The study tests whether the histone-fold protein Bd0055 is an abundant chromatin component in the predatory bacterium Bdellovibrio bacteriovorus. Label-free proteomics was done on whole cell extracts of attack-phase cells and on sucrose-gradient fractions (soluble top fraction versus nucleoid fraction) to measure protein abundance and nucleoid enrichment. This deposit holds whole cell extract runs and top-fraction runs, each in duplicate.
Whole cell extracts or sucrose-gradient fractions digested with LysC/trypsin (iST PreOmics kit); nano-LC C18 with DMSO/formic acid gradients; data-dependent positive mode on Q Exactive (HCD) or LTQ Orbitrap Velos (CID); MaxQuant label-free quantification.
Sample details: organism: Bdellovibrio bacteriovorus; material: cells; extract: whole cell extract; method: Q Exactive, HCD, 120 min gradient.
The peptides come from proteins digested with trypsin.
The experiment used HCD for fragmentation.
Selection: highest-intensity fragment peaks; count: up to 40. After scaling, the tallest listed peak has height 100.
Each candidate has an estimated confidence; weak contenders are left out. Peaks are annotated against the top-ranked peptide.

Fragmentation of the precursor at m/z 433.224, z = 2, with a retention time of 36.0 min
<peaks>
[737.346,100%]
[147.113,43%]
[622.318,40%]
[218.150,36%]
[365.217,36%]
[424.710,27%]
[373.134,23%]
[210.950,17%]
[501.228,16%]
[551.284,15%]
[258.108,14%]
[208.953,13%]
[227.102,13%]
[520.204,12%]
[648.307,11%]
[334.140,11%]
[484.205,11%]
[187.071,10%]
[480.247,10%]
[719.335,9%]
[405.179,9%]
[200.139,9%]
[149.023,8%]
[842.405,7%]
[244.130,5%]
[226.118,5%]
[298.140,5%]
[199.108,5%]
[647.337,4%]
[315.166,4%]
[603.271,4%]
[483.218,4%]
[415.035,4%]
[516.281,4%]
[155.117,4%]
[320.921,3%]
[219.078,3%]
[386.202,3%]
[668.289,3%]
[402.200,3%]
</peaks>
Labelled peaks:
- 147.11: y1+
- 187.07: int. DA
- 200.14: y2-H2O+
- 218.15: y2+
- 226.12: b2-H2O+
- 227.10: b2-NH3+
- 244.13: b2+
- 258.11: int. DAA
- 298.14: b3-NH3+
- 315.17: b3+
- 334.14: int. ADF
- 365.22: y3+
- 373.13: int. DAAD
- 386.20: b4+
- 405.18: int. AADF
- 424.71: precursor-NH3++
- 480.25: y4+
- 483.22: b5-H2O+
- 484.21: b5-NH3+
- 501.23: b5+
- 551.28: y5+
- 622.32: y6+
- 719.34: b7+
- 737.35: y7+
Putative peptide: KDAADFAK
How sure: 99%
Modified residues: none | Chemical formula: C38H60N10O13 | Calculated mass: 864.4341 Da | Share of listed intensity explained: 81% | Cleavages seen: 7 of 7 | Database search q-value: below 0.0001 | Protein match: Probable cytosol aminopeptidase (pepA, Q6MH10) | Taxon: Bdellovibrio bacteriovorus | Order not fixed by the main ion series: none